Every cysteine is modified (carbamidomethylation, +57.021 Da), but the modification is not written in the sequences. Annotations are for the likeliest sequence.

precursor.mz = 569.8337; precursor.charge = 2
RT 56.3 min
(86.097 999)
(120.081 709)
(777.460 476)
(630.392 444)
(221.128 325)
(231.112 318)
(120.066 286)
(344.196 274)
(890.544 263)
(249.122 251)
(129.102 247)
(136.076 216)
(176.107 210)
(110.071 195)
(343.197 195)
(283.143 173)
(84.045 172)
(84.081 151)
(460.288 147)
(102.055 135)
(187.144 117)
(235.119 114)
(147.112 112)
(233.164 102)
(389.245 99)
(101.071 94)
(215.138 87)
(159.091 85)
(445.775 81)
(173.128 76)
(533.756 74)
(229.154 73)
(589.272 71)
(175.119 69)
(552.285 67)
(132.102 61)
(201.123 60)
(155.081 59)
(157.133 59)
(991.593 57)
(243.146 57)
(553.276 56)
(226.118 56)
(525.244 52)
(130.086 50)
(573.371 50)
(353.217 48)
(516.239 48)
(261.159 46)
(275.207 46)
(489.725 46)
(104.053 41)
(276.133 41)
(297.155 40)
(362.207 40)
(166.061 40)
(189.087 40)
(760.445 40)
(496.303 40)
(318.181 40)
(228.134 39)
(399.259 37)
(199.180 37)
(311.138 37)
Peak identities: 86.097: imm. L/I, 120.081: imm. F, 777.460: y7, 630.392: y6, 221.128: a2, 231.112: b2-H2O, 344.196: b3-H2O, 890.544: y8, 249.122: b2, 129.102: y1-H2O, 84.081: imm. K-NH3, 460.288: y4, 187.144: int TL-CO, 147.112: y1, 233.164: int LF-CO, 215.138: int TL, 445.775: y8²⁺, 991.593: y9, 243.146: int NK, 130.086: y1-NH3, 573.371: y5, 261.159: int LF, 275.207: y2, 362.207: b3, 496.303: y9²⁺, 318.181: int LFG
Candidate sequences:
* FTLFGIANKK [0.99]
Elemental formula: C55H87N13O13
Calculated monoisotopic mass: 1137.6546 Da
Precursor error: -1.6 ppm
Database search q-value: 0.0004
Organism: Homo sapiens
Neutral mass: 1137.653 Da
Residues whose order the peaks leave open: A7-N8

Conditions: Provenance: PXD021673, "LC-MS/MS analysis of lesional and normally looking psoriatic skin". Organism of origin: Homo sapiens. Recorded for this sample: material: healthy skin; clinical group: healthy volunteer. Proteins were digested with trypsin. Fragmentation was carried out by HCD, with Q Exactive as the instrument.